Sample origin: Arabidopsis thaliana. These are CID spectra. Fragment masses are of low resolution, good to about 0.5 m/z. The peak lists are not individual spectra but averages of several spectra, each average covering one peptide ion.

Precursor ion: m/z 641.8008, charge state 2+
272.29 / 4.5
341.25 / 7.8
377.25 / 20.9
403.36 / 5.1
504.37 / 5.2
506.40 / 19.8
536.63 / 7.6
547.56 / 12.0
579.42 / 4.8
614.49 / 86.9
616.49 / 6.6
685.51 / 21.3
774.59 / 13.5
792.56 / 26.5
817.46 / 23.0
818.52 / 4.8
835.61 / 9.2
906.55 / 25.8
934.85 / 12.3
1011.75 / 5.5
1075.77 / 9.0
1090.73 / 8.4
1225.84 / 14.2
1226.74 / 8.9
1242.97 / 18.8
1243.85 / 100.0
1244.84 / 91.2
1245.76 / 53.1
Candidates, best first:
#1 [+42.0106]-M[+15.9949]ETAASSVATTR	very likely
Formula: C50H87N15O22S
Explained intensity: 26%
Bond coverage: 3 of 11
Peak identities:
792.56  y8
906.55  b9
817.46  b8-18
377.25  y3
774.59  y8-18
547.56  y5 or y11^2+
835.61  b8
1075.77  y11-18
1090.73  b11-18
616.49  y6-18
403.36  b3-17
818.52  b8-18 iso1